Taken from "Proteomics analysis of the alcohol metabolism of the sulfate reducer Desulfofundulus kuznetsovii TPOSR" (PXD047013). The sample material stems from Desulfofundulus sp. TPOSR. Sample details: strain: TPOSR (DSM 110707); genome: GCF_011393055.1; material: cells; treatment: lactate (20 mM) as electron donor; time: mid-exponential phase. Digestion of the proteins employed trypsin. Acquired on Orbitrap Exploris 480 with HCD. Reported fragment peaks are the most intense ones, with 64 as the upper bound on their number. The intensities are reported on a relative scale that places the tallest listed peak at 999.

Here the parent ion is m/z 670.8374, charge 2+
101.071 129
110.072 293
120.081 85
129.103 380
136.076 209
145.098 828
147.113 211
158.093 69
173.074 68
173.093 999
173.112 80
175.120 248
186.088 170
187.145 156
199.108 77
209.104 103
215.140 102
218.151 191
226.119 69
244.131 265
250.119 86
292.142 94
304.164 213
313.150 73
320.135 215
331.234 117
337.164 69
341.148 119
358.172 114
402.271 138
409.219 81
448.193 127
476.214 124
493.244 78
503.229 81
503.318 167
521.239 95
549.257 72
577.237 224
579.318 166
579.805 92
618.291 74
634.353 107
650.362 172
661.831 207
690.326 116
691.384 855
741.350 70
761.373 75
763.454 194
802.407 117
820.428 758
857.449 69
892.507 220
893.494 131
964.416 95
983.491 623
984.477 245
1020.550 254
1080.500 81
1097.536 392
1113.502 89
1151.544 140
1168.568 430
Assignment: TAANYEGMTALAK
Match confidence: 0.90
Modifications: none
Precursor mass error: +12.0 ppm
Bonds covered: 11 of 12
Source protein: CO-methylating acetyl-CoA synthase corrinoid iron-sulfur protein large subunit (SAMN02745219_00979, A0A1M6DNA6)
Location: 186-198
Precursor neutral mass: 1339.660 Da
Peptide ends: one end was not made by the enzyme
Stretches of unproven order: T1-A2
Ions assigned: y1+ (147.11); y2+ (218.15); y3+ (331.23); y4+ (402.27); y5+ (503.32); y6+ (634.35); y7+ (691.38); y8+ (820.43); y9+ (983.49); y10+ (1097.54); y11+ (1168.57); b2+ (173.09); b3+ (244.13); b4+ (358.17); b5+ (521.24); y1-H2O+ (129.10); y8-H2O+ (802.41); y10-NH3+ (1080.50); y11-NH3+ (1151.54); b3-H2O+ (226.12); b4-NH3+ (341.15); b5-H2O+ (503.23); a2+ (145.10); a5+ (493.24); prec-H2O++ (661.83); int AN-CO (158.09); int AN (186.09); imm(Y) (136.08)